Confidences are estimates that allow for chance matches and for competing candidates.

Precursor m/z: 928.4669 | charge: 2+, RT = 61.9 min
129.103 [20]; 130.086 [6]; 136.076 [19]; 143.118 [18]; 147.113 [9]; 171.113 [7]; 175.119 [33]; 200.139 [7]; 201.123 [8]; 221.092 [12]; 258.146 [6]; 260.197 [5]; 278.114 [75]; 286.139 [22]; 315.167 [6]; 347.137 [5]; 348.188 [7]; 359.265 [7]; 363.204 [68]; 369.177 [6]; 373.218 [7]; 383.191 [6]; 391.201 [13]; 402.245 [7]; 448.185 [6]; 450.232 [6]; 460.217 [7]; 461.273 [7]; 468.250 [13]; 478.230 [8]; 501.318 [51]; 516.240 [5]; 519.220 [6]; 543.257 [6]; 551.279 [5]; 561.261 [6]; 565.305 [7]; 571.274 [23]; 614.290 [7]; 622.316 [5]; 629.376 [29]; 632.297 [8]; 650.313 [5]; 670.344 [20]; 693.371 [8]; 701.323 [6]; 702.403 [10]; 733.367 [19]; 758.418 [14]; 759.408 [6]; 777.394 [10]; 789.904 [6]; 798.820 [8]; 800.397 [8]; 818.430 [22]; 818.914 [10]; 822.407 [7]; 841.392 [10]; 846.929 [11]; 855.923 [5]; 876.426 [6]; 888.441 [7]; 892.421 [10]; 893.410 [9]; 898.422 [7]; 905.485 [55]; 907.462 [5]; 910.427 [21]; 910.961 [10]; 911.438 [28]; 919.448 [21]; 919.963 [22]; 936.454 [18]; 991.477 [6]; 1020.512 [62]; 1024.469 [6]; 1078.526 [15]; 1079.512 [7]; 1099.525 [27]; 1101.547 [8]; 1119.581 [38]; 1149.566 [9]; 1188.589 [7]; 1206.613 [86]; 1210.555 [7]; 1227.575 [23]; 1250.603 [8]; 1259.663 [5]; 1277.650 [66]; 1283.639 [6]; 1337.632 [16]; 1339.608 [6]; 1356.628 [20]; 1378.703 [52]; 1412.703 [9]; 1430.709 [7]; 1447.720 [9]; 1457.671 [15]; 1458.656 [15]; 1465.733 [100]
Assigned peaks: no assignments
Shortlist: no peptide assigned
Measured neutral mass: 1854.919 Da

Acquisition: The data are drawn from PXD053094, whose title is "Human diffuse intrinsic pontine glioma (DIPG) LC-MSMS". Sample origin: Homo sapiens. Experimental condition: material: anti-Flag immunoprecipitate from whole-cell lysate; extract: Flag affinity pull-down, SDS-PAGE gel bands. Proteins were subjected to digestion with trypsin. Fragmentation was carried out by HCD, with Q Exactive HF as the instrument.